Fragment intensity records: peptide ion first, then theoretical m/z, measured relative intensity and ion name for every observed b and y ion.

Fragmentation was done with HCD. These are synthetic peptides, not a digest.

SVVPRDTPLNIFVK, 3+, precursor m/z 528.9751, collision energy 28
- 147.113 (3) = y1
- 187.108 (25) = b2
- 246.181 (2) = y2
- 286.176 (4) = b3
- 378.206 (1) = b7++
- 393.250 (3) = y3
- 415.760 (4) = y7++
- 426.732 (1) = b8++
- 506.334 (1) = y4
- 540.296 (1) = b10++
- 601.848 (1) = y10++
- 620.377 (6) = y5
- 650.375 (72) = y11++
- 654.357 (1) = b6
- 699.909 (100) = y12++
- 733.461 (2) = y6
- 749.443 (3) = y13++
- 755.405 (3) = b7
- 830.513 (3) = y7
- 931.561 (1) = y8
- 965.541 (1) = b9
- 1046.588 (1) = y9

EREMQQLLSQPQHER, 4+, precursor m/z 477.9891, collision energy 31
- 175.119 (9) = y1
- 286.151 (2) = b2
- 304.162 (3) = y2
- 333.670 (23) = y5++
- 337.650 (8) = b5++
- 397.699 (2) = y6++
- 401.679 (8) = b6++
- 415.194 (14) = b3
- 441.215 (39) = y7++
- 441.220 (39) = y3
- 497.757 (37) = y8++
- 546.234 (23) = b4
- 554.299 (16) = y9++
- 569.279 (7) = y4
- 666.332 (100) = y5
- 674.293 (28) = b5
- 794.390 (9) = y6
- 802.351 (26) = b6
- 881.422 (21) = y7
- 915.435 (2) = b7
- 994.506 (6) = y8

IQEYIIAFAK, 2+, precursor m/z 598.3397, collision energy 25
- 147.113 (3) = y1
- 218.150 (6) = y2
- 242.150 (89) = b2
- 331.715 (1) = y6++
- 365.218 (10) = y3
- 371.193 (23) = b3
- 413.247 (2) = y7++
- 436.255 (19) = y4
- 477.768 (1) = y8++
- 534.256 (6) = b4
- 541.798 (19) = y9++
- 549.340 (23) = y5
- 647.340 (3) = b5
- 662.424 (17) = y6
- 760.424 (1) = b6
- 825.487 (30) = y7
- 831.461 (1) = b7
- 954.529 (100) = y8
- 978.529 (1) = b8
- 1049.567 (1) = b9
- 1082.588 (10) = y9

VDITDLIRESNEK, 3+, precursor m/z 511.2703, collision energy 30
- 147.113 (16) = y1
- 215.103 (22) = b2
- 276.155 (2) = y2
- 477.230 (2) = y4
- 494.775 (15) = y8++
- 552.288 (18) = y9++
- 602.812 (70) = y10++
- 659.354 (80) = y11++
- 716.868 (100) = y12++
- 762.374 (7) = y6
- 875.458 (3) = y7
- 988.542 (2) = y8
- 1103.569 (6) = y9
- 1204.617 (7) = y10

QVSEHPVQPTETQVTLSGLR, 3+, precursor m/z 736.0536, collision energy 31
- 175.119 (9) = y1
- 228.134 (12) = b2
- 288.203 (1) = y2
- 315.166 (1) = b3
- 323.698 (1) = y6++
- 345.224 (13) = y3
- 389.198 (2) = b7++
- 432.257 (31) = y4
- 437.261 (1) = y8++
- 453.227 (7) = b8++
- 487.785 (1) = y9++
- 501.754 (1) = b9++
- 545.341 (24) = y5
- 581.268 (11) = b5
- 616.799 (5) = b11++
- 646.388 (100) = y6
- 651.357 (15) = y12++
- 667.323 (7) = b12++
- 678.321 (13) = b6
- 745.457 (68) = y7
- 777.389 (14) = b7
- 780.886 (2) = b14++
- 831.410 (2) = b15++
- 873.515 (27) = y8
- 905.448 (29) = b8
- 974.563 (30) = y9
- 990.013 (6) = y18++
- 1103.605 (15) = y10
- 1204.653 (6) = y11
- 1232.591 (5) = b11
- 1301.706 (19) = y12
- 1333.638 (2) = b12
- 1429.765 (2) = y13
- 1625.886 (2) = y15

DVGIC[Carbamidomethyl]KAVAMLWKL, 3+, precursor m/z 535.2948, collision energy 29
- 132.102 (55) = y1
- 215.103 (29) = b2
- 260.197 (34) = y2
- 272.124 (11) = b3
- 280.184 (5) = y4++
- 372.689 (7) = b7++
- 446.276 (20) = y3
- 559.360 (14) = y4
- 610.338 (20) = y10++
- 690.401 (17) = y5
- 695.391 (100) = y12++
- 744.371 (16) = b7
- 761.438 (24) = y6
- 914.476 (9) = b9
- 931.543 (7) = y8

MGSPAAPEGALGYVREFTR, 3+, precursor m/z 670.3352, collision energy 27
- 175.119 (3) = y1
- 189.069 (4) = b2
- 276.101 (6) = b3
- 444.191 (3) = b5
- 514.270 (2) = y8++
- 515.228 (4) = b6
- 634.841 (2) = y11++
- 699.362 (4) = y12++
- 708.379 (2) = y5
- 747.889 (100) = y13++
- 783.407 (47) = y14++
- 818.926 (27) = y15++
- 867.452 (45) = y16++
- 910.968 (5) = y17++
- 939.479 (23) = y18++

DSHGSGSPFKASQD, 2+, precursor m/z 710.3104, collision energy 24
- 262.103 (22) = y2
- 340.125 (32) = b3
- 349.135 (19) = y3
- 397.147 (18) = b4
- 420.173 (11) = y4
- 484.179 (17) = b5
- 500.728 (3) = b10++
- 536.246 (14) = b11++
- 541.200 (7) = b6
- 548.267 (12) = y5
- 579.762 (11) = b12++
- 609.281 (100) = y12++
- 628.232 (37) = b7
- 643.792 (70) = b13++
- 652.797 (50) = y13++
- 695.336 (5) = y6
- 792.389 (36) = y7
- 872.353 (17) = b9
- 879.421 (8) = y8
- 936.442 (14) = y9
- 1000.448 (17) = b10
- 1023.474 (13) = y10
- 1071.485 (13) = b11
- 1080.496 (33) = y11
- 1158.517 (13) = b12

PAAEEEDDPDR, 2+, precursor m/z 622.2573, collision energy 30
- 169.097 (75) = b2
- 175.119 (35) = y1
- 240.134 (50) = b3
- 369.177 (23) = b4
- 387.199 (100) = y3
- 498.219 (13) = b5
- 502.226 (22) = y4
- 742.289 (12) = b7
- 746.295 (25) = y6
- 857.316 (30) = b8
- 875.338 (42) = y7
- 1004.380 (31) = y8
- 1075.417 (76) = y9

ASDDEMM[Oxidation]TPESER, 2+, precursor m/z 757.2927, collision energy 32
- 159.076 (11) = b2
- 175.119 (13) = y1
- 274.103 (21) = b3
- 389.130 (10) = b4
- 391.194 (18) = y3
- 518.173 (9) = b5
- 617.289 (100) = y5
- 718.337 (51) = y6
- 865.372 (42) = y7
- 996.412 (30) = y8
- 1240.482 (7) = y10
- 1355.509 (6) = y11

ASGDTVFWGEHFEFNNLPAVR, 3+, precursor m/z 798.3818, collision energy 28
- 159.076 (26) = b2
- 175.119 (15) = y1
- 331.125 (17) = b4
- 432.173 (10) = b5
- 442.277 (46) = y4
- 531.241 (11) = b6
- 555.361 (4) = y5
- 672.346 (11) = y11++
- 678.309 (4) = b7
- 765.378 (40) = y13++
- 783.447 (9) = y7
- 858.418 (52) = y14++
- 930.516 (15) = y8
- 931.952 (100) = y15++
- 981.487 (32) = y16++
- 1032.010 (19) = y17++
- 1059.558 (11) = y9
- 1089.524 (11) = y18++
- 1110.013 (6) = b20++
- 1118.035 (30) = y19++
- 1161.551 (9) = y20++
- 1206.627 (10) = y10